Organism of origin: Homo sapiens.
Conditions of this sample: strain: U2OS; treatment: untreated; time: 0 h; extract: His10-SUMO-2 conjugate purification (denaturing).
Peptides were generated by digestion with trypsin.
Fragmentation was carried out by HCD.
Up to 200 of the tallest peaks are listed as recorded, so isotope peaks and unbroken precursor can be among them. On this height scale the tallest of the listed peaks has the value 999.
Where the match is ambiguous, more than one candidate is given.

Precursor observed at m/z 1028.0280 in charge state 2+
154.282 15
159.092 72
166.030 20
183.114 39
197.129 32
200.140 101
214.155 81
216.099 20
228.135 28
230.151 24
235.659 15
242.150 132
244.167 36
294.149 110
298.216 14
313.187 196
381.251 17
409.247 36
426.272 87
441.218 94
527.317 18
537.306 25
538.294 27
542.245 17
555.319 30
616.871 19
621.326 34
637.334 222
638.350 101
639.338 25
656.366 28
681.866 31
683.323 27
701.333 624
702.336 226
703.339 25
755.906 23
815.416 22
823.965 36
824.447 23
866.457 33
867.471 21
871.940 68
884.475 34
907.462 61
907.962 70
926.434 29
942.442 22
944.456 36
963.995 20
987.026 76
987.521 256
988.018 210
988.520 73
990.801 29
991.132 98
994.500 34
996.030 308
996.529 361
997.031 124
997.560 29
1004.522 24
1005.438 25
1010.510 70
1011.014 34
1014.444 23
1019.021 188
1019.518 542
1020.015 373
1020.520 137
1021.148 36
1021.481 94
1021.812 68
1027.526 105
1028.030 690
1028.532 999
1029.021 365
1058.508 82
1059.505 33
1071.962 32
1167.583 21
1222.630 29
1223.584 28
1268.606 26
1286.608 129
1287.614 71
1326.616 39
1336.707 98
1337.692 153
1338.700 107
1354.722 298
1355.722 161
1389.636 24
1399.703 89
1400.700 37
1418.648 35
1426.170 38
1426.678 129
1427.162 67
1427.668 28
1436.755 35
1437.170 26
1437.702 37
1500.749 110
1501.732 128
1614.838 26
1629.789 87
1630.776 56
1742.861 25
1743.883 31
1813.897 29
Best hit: QLALETIDINKDPYFM[Oxidation]K (99%)
Calculated monoisotopic mass: 2054.0394 Da; Precursor mass error: +1.0 ppm; Explained intensity: 74%; Backbone bonds with an ion: 13 of 16; Protein: Splicing factor 3A subunit 2 (SF3A2, Q15428); Organism: Homo sapiens; Order not fixed by the main ion series: K11-D12, P13-Y14, M16-K17
Labelled peaks:
parent²⁺ iso1 1028.532
parent²⁺ 1028.030
y5 701.333
parent-NH3²⁺ 1019.518
parent-NH3²⁺ iso1 1020.015
parent-CH4SO²⁺ iso1 996.529
parent-CH4SO²⁺ 996.030
b12 1354.722
y5 iso1 702.336
y5-CH4SO 637.334
b3 313.187
parent-H2O²⁺ 1019.021
b12 iso1 1355.722
b12-NH3 1337.692
parent-NH3²⁺ iso2 1020.520
b2 242.150
y10 1286.608
parent-CH4SO²⁺ iso2 997.031
y2 294.149
y12 1500.749
b12-NH3 iso1 1338.700
b6-H2O 638.350
int. IN-CO 200.140
b12-H2O 1336.707
y3 441.218
y11 1399.703
b4 426.272
y13 1629.789
y8 1058.508
a2 214.155
y10 iso1 1287.614
y15²⁺ iso1 907.962
y14²⁺ 871.940
y15²⁺ 907.462
y11 iso1 1400.700
y7 944.456
b4-NH3 409.247
y12-CH4SO 1436.755
y8-CH4SO 994.500
b8 884.475
y8 iso1 1059.505
b8-H2O 866.457
b15-H2O 1743.883
b5 555.319
y7-H2O 926.434
y15 1813.897
b9 997.560
b6 656.366
int. IN 228.135
b5-NH3 538.294
y10-H2O 1268.606
b14 1614.838
y14 1742.861
b5-H2O 537.306
y5 iso2 703.339
b6-NH3 639.338
y2-CH4SO 230.151
y16²⁺ 963.995
a5 527.317